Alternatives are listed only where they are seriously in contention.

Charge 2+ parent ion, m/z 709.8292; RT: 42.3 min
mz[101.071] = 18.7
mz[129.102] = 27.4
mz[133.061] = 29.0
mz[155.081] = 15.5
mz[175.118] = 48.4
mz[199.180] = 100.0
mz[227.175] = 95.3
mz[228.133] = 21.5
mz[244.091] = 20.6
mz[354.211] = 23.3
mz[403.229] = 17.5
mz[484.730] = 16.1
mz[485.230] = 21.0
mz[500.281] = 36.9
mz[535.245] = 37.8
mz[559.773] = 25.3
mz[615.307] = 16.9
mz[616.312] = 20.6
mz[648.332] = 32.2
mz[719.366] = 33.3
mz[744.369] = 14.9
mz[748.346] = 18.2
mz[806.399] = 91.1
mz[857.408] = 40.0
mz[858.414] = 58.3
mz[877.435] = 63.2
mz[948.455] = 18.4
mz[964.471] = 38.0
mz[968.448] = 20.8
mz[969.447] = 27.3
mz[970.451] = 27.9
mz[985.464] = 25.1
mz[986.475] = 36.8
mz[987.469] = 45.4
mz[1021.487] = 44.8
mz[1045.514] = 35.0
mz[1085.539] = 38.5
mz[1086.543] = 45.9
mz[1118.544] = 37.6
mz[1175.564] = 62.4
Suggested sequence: DQGPGSASALSSGER - almost certain, 99%
Monoisotopic mass: 1417.6433 Da; Explained intensity: 38%; Backbone bonds with an ion: 10 of 14; Source protein: glycogenin glucosyltransferase (MEDL_15825, A0A8S3R298); Protein positions: 456-470; Residues the ladder does not order: D1-Q2, S11-E14
Peak annotations:
101.071: imm. Q
175.118: y1
244.091: b2
535.245: y5
559.773: y12^2
648.332: y6
719.366: y7
806.399: y8
877.435: y9
964.471: y10
1021.487: y11
1118.544: y12
1175.564: y13

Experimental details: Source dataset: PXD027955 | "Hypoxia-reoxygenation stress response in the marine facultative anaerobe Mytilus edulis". Sample from Mytilus edulis. Sample conditions: material: digestive gland mitochondria; extract: phosphoprotein enrichment; treatment: hypoxia-reoxygenation (10 min anoxia, 15 min reoxygenation). The peptides result from digestion with trypsin. Which instrument? Q Exactive.